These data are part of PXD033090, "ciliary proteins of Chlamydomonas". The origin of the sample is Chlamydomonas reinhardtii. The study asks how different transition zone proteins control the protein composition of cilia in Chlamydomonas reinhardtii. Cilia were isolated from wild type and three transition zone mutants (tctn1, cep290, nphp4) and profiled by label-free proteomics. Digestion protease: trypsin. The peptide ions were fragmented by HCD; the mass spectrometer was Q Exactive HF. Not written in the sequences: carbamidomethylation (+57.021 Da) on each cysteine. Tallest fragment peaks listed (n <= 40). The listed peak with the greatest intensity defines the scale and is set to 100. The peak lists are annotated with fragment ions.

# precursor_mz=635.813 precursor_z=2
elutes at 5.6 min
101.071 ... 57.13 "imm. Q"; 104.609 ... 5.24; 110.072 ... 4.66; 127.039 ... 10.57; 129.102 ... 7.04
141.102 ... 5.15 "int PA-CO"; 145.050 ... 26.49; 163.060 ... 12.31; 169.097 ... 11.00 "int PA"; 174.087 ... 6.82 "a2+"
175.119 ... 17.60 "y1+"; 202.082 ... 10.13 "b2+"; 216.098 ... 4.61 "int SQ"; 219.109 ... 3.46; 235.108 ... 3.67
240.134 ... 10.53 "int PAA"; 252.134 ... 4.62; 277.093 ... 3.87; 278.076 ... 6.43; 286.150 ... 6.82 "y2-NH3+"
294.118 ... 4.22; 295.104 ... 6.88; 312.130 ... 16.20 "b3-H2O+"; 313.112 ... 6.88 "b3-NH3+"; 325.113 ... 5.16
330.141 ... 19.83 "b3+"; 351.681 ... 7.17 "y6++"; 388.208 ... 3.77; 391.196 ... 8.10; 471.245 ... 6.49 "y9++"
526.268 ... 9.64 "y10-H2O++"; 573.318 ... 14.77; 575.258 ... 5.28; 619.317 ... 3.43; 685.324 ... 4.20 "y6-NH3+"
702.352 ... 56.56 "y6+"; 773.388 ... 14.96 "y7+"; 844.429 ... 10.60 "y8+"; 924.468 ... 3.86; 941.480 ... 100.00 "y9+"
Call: NSQPAAPSSQQR (secure, 99%)
Chemical formula: C50H83N19O20 | Calculated monoisotopic mass: 1269.6062 Da | Explained intensity: 73% | Cleavages seen: 6 of 11 | Taxon: Chlamydomonas reinhardtii | Precursor neutral mass: 1269.611 Da | Order taken from the database: N1-S2, P7-Q11